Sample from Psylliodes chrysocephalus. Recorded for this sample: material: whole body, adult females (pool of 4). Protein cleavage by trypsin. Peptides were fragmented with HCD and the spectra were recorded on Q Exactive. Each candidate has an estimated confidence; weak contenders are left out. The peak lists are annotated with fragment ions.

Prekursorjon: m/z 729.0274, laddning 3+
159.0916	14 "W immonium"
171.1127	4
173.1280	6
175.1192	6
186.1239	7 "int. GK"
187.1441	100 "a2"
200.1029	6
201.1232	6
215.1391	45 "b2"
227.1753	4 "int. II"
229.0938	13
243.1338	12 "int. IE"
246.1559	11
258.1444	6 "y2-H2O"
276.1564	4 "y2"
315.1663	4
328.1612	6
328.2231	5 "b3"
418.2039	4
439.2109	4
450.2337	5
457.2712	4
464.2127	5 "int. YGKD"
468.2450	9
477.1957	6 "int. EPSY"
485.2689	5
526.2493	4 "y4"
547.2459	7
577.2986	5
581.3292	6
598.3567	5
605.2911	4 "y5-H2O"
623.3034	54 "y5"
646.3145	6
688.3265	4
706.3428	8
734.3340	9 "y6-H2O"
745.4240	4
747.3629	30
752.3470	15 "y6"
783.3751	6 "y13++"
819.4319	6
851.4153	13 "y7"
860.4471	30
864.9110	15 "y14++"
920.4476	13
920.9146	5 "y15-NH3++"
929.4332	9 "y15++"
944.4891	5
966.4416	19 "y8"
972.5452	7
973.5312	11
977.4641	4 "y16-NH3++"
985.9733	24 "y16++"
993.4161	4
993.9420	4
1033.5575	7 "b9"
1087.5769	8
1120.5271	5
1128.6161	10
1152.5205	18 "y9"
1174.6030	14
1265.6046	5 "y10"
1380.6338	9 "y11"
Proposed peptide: TIIEYGKDIWDVEPSYEK
Chance of being right: 0.99
Calculated monoisotopic mass: 2184.0627 Da
Precursor mass error: -1.0 ppm
Matched intensity: 60%
Bond coverage: 13 of 17
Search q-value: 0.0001
Source protein: Alpha-1,4 glucan phosphorylase (PSYICH_LOCUS817, A0A9P0CIF6)
Protein's organism: Psylliodes chrysocephalus